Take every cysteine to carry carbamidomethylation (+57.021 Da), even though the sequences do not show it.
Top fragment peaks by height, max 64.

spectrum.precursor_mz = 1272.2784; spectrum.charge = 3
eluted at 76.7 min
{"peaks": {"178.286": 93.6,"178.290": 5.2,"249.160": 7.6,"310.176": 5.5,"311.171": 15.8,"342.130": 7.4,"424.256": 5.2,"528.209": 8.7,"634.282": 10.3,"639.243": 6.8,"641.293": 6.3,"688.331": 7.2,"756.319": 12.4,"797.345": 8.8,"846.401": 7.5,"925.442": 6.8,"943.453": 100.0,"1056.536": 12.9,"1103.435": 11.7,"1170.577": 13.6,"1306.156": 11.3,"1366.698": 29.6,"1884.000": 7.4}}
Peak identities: 943.453 y8, 1366.698 y12, 311.171 internal PVN, 1170.577 y10, 1056.536 y9, 756.319 internal PEDWLD, 634.282 internal PGTSYQ, 528.209 internal PEDW, 249.160 a2, 846.401 y7, 342.130 internal PED, 688.331 y5, 925.442 y8-H2O, 641.293 internal PEDWL, 310.176 y2, 424.256 internal PVNI
What it could be:
- YIADSNSALLGLQPEDWLDM[+15.9949]AEPVNIPGTSYQYK 0.60
Precursor neutral mass: 3813.813 Da

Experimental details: Sample species: Escherichia coli. The study develops and validates false-discovery-rate estimation for protein-protein interactions identified by crosslinking mass spectrometry in E. coli. In this dataset, complexes affinity-purified from E. coli K12 strains with endogenously SPA-tagged RpoB, NusG or YacL were crosslinked with the photoactivatable crosslinker sulfo-SDA. Crosslinked peptides were separated by size exclusion and acquired per fraction in duplicate injections to map the binding site of YacL on RNA polymerase. Recorded for this sample: run type: fraction series; strain: K12; material: affinity pull-down eluate from cell lysate; genotype: SPA-tagged yacL; treatment: anti-FLAG pull-down, bait YacL; extract: sulfo-SDA crosslinked tryptic peptides, peptide size exclusion fraction; fraction: SEC fraction 06. Peptides were produced with trypsin as the protease. Which instrument? Orbitrap Fusion Lumos.